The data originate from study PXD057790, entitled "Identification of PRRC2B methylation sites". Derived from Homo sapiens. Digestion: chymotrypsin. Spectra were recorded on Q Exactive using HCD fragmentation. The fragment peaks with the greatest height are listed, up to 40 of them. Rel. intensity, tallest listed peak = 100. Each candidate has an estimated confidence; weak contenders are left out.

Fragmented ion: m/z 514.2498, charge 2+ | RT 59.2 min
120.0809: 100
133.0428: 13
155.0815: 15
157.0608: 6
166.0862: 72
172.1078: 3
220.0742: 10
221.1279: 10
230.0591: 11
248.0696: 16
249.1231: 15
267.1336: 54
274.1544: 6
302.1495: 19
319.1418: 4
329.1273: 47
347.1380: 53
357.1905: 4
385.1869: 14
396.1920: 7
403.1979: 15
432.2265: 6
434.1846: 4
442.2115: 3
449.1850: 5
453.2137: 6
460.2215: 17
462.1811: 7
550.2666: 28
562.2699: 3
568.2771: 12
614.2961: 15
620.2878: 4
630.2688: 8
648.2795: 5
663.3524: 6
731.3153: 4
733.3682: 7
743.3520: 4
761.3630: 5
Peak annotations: 166.0862 -> y1 | 267.1336 -> y2 | 568.2771 -> y5 | 248.0696 -> b2 | 347.1380 -> b3 | 460.2215 -> b4 | 614.2961 -> b6 | 761.3630 -> b7 | 249.1231 -> y2-H2O | 396.1920 -> y3-H2O | 453.2137 -> y4-H2O | 550.2666 -> y5-H2O | 663.3524 -> y6-H2O | 230.0591 -> b2-H2O | 329.1273 -> b3-H2O | 442.2115 -> b4-H2O | 743.3520 -> b7-H2O | 133.0428 -> a1 | 220.0742 -> a2 | 319.1418 -> a3 | 432.2265 -> a4 | 733.3682 -> a7 | 155.0815 -> internal-PG | 302.1495 -> internal-PGF | 403.1979 -> internal-PGFT | 120.0809 -> imm F
Matches: {"C[+57.0215]SVLPGFTF": 0.99}
Mods: carbamidomethylation on C1 | Molecular formula: C48H70N10O13S | Calculated mass: 1026.4845 Da | Precursor error: +0.6 ppm | Bond coverage: 6 of 8 | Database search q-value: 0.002 | From protein: Heterogeneous nuclear ribonucleoprotein U-like protein 1 (HNRNPUL1, Q9BUJ2) | Position in protein: 391-399 | Precursor neutral mass: 1026.485 Da | Residues the ladder does not order: C1-S2, P5-G6